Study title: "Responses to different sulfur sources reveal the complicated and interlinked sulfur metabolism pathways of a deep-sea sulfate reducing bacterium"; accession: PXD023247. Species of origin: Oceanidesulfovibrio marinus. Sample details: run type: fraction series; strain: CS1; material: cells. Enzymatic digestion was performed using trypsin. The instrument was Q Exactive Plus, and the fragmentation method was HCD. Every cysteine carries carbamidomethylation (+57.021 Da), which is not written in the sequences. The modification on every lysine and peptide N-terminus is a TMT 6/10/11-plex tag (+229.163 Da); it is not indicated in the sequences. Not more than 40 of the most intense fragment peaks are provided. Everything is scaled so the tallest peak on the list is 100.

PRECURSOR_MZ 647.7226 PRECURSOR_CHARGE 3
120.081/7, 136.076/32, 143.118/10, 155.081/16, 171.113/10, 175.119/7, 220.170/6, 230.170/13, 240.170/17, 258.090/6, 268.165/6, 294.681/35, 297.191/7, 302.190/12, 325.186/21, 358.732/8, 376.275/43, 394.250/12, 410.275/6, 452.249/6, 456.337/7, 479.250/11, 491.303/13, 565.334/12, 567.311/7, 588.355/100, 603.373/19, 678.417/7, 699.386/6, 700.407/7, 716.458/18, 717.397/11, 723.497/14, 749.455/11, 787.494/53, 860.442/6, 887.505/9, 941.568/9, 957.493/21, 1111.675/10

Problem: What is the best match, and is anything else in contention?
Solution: LLM(+15.99)IAPGIGLEPDK (high)

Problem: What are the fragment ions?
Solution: y1 376.28 | y2 491.30 | y3 588.36 | y3++ 294.68 | y4 717.40 | y6 887.51 | b2 456.34 | b3 603.37 | b4 716.46 | b5 787.49 | b7 941.57 | b9 1111.68 | y4-H2O 699.39 | b5-CH4SO 723.50 | int(GI-CO) 143.12 | int(PG) 155.08 | int(GI) 171.11 | int(PGI) 268.17 | int(PGIG) 325.19 | int(PGIGLE) 567.31 | intact tag 230.17

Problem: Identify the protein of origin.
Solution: 2Fe-2S iron-sulfur cluster binding domain-containing protein (E8L03_11880, A0ABX6NH41), residues 396 to 409 (other genes whose proteins hold it: 1).